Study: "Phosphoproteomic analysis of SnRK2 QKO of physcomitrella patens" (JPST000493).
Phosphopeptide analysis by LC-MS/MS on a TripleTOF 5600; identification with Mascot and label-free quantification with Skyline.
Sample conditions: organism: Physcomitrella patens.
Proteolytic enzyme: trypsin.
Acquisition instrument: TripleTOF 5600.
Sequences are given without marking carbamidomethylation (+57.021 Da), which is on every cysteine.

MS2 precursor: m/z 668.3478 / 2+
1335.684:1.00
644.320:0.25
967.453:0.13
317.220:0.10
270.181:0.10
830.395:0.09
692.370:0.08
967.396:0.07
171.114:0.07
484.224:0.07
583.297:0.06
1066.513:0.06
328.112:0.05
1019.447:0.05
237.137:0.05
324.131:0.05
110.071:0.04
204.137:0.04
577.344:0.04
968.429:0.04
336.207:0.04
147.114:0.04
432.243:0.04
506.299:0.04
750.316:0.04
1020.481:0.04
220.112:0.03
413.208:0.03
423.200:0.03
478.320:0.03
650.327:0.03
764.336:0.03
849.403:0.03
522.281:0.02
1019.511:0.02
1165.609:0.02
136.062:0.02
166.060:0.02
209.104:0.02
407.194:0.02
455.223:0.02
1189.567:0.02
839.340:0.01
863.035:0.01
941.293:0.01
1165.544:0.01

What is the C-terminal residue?
That is lysine (K).

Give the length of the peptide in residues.
Number of residues: 13.

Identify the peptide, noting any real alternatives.
AVVVHADPDDLGK
Confidence in the match: very high, 99%

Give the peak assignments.
1335.684 precursor, 644.320 y6, 967.453 y9, 317.220 y3, 270.181 b3, 830.395 y8, 692.370 b7, 171.114 b2, 484.224 y9^2, 583.297 y11^2, 1066.513 y10, 328.112 int(DPD), 237.137 int(VH), 324.131 int(HAD), 110.071 imm. H, 204.137 y2, 577.344 b6, 147.114 y1, 432.243 y4, 506.299 b5, 423.200 int(VHAD), 209.104 int(HA), 1189.567 b12

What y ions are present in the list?
y1, y2, y3, y4, y6, y8, y9, y10 and y11.

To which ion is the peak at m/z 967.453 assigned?
The ion observed at m/z 967.453 is y9. It represents the last 9 residues (HADPDDLGK), charge 1+.

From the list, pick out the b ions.
b2, b3, b5, b6, b7 and b12.